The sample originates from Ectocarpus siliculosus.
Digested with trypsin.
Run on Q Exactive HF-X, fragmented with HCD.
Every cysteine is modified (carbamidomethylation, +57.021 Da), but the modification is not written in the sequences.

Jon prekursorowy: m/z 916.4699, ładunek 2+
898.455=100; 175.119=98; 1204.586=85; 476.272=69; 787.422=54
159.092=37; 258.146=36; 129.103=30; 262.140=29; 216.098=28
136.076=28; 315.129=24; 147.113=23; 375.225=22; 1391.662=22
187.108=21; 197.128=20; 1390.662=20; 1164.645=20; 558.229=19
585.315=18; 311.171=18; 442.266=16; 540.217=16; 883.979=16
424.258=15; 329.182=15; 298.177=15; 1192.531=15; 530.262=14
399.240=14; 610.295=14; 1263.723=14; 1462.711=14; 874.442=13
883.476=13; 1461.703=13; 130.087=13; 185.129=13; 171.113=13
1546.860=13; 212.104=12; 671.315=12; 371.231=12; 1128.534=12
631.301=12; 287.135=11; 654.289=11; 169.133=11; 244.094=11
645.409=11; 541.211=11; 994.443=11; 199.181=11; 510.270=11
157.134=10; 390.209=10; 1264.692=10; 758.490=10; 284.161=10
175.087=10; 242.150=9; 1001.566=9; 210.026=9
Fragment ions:
159.09 → immonium W
175.12 → y1
187.11 → b2
258.15 → b3
287.14 → y2-NH3
298.18 → internal PLS
371.23 → b4
424.26 → b5-H2O
442.27 → b5
530.26 → y4
631.30 → y5
994.44 → y8
1204.59 → y10
1390.66 → y11
1391.66 → y11 13C
1461.70 → y12
1462.71 → y12 13C
Best hit: SVAIAWPLSFETPEER
Match confidence: 0.90
Also possible: none close
Mods: none; Formula: C84H126N20O26; Monoisotopic mass: 1830.9152 Da; Share of listed intensity explained: 34%; Protein: Insulysin (Esi_0007_0230, D8LRX2); Position in protein: 399-414; Species: Ectocarpus siliculosus; Neutral mass: 1830.925 Da; Order not shown by the fragments: S1-V2, P7-L8, S9-E11, P13-E15